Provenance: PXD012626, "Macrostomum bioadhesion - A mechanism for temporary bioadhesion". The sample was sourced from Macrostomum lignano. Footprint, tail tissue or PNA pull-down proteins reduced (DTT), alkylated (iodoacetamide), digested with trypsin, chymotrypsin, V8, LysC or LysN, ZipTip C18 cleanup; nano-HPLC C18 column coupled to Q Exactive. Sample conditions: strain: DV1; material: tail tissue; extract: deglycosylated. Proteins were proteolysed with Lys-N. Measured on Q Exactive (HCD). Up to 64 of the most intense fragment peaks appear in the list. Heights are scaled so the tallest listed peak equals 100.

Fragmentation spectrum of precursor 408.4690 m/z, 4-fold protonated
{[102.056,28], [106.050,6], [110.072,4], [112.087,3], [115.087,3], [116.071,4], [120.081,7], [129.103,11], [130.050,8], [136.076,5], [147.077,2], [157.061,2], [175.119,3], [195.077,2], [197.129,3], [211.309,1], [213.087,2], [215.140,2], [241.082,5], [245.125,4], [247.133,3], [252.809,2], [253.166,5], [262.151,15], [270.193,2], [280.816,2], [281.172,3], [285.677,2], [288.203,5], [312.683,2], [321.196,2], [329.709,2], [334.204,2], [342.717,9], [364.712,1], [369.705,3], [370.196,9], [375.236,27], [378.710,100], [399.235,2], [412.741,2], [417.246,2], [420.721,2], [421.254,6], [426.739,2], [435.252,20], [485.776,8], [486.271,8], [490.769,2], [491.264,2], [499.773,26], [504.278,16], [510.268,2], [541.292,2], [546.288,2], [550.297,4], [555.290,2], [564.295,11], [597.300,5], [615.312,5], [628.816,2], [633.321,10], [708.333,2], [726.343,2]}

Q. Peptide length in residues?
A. Its length is 13 residues.

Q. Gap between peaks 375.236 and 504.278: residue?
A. The difference is 129.042, which corresponds to glutamate (E), residue mass 129.043.

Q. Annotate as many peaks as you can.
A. E immonium (102.056); y1+ (106.050); R-NH3 immonium (112.087); y2-NH3+ (245.125); b6+++ (252.809); y2+ (262.151); LR internal (270.193); b4++ (285.677); b5-NH3++ (312.683); b5++ (321.196); b6-H2O++ (369.705); b6-NH3++ (370.196); y3+ (375.236); b6++ (378.710); ELR internal (399.235); b7-NH3++ (426.739); b7++ (435.252); y4-H2O+ (486.271); b8-H2O++ (490.769); b8-NH3++ (491.264); b8++ (499.773); y4+ (504.278); b9-H2O++ (555.290); b9++ (564.295); y5-H2O+ (615.312); b10++ (628.816); y5+ (633.321)

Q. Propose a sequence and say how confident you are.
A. KRREADLEEELRS
Reliability: 99%
Next best: n/a

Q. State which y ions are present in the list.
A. y1, y2, y3, y4 and y5.

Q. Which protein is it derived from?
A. Rootletin (A0A1I8IN59), residues 1446 to 1458; the same sequence is also encoded elsewhere (other genes: 4).

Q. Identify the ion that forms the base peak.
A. The identity of the m/z 378.710 peak is b6++: the first 6 residues (KRREAD), charge 2+.

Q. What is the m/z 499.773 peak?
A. The annotation at m/z 499.773 is b8++, which stands for the first 8 residues (KRREADLE), charge 2+.